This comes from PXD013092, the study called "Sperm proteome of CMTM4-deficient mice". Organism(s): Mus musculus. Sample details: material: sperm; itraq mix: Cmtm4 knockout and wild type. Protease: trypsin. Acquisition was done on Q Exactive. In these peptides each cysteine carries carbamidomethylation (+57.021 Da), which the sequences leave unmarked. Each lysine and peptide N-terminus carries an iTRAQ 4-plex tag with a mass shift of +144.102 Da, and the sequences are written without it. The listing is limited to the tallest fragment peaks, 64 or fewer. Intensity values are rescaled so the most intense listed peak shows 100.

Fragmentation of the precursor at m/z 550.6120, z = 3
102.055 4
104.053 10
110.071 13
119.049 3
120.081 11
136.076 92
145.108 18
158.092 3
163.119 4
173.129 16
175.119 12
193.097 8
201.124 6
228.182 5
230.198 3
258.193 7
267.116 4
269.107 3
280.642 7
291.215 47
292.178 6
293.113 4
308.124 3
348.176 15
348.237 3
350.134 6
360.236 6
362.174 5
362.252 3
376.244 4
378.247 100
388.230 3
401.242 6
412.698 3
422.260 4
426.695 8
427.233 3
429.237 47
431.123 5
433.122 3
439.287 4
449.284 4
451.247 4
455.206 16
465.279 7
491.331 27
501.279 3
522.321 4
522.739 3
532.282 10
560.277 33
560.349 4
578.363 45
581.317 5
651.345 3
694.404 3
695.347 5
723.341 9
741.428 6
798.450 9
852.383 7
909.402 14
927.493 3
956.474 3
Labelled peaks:
291.215	y1
378.247	y2
491.331	y3
578.363	y4
741.428	y5
798.450	y6
927.493	y7
292.178	b1
429.237	b2
560.277	b3
280.642	b3++
723.341	b4
362.174	b4++
852.383	b5
426.695	b5++
909.402	b6
455.206	b6++
360.236	y2-H2O
560.349	y4-H2O
401.242	a2
532.282	a3
695.347	a4
173.129	SL-CO internal
201.124	SL internal
269.107	HM internal
293.113	YE internal
308.124	GYS internal
350.134	YEG internal
102.055	imm(E)
104.053	imm(M)
110.071	imm(H)
120.081	imm(F)
136.076	imm(Y)
145.108	intact tag
Best match: FHMYEGYSLSK, 99%
Precursor error: -1.3 ppm | Cleavages seen: 10 of 10 | Neutral mass: 1648.814 Da